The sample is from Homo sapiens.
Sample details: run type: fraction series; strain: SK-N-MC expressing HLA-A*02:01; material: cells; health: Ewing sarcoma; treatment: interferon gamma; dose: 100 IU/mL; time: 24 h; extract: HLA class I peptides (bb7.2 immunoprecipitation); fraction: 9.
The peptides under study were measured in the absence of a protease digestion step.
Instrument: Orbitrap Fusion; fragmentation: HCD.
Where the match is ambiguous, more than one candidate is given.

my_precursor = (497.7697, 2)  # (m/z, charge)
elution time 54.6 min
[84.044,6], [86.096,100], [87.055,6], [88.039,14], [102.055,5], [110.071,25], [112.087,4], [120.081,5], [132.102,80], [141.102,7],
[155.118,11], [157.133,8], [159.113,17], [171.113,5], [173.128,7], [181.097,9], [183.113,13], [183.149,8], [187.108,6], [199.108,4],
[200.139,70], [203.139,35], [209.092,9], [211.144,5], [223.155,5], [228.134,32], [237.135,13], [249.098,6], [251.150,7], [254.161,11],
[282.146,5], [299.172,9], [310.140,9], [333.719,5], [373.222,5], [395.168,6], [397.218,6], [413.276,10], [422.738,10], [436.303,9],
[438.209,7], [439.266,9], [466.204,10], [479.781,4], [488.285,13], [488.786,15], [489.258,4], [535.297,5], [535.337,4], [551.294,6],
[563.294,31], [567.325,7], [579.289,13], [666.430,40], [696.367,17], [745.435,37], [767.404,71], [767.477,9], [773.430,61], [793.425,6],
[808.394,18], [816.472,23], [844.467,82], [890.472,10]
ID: NLAEQHLGL
Certainty: confident
Elemental formula: C43H71N13O14
Precursor mass error: +0.5 ppm
Matched intensity: 42%
Cleavages seen: 5 of 8
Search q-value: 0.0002
Protein match: Spectrin beta chain, non-erythrocytic 1 (SPTBN1, Q01082)
Residues: 239-247
Species: Homo sapiens
Assignments:
[84.044,6] immonium E-H2O, [86.096,100] immonium L/I, [87.055,6] a1, [88.039,14] ?, [102.055,5] immonium E, [110.071,25] immonium H, [112.087,4] ?, [120.081,5] ?, [132.102,80] y1, [141.102,7] ?,
[155.118,11] ?, [157.133,8] ?, [159.113,17] ?, [171.113,5] y2-H2O, [173.128,7] ?, [181.097,9] ?, [183.113,13] ?, [183.149,8] ?, [187.108,6] ?, [199.108,4] ?,
[200.139,70] a2, [203.139,35] ?, [209.092,9] ?, [211.144,5] ?, [223.155,5] ?, [228.134,32] b2, [237.135,13] ?, [249.098,6] ?, [251.150,7] ?, [254.161,11] ?,
[282.146,5] b3-NH3, [299.172,9] b3, [310.140,9] ?, [333.719,5] ?, [373.222,5] ?, [395.168,6] EQH internal, [397.218,6] ?, [413.276,10] ?, [422.738,10] ?, [436.303,9] ?,
[438.209,7] ?, [439.266,9] y4, [466.204,10] AEQH internal, [479.781,4] ?, [488.285,13] ?, [488.786,15] ?, [489.258,4] p-NH3++, [535.297,5] ?, [535.337,4] ?, [551.294,6] ?,
[563.294,31] ?, [567.325,7] y5, [579.289,13] ?, [666.430,40] ?, [696.367,17] y6, [745.435,37] ?, [767.404,71] y7, [767.477,9] ?, [773.430,61] ?, [793.425,6] ?,
[808.394,18] ?, [816.472,23] ?, [844.467,82] ?, [890.472,10] ?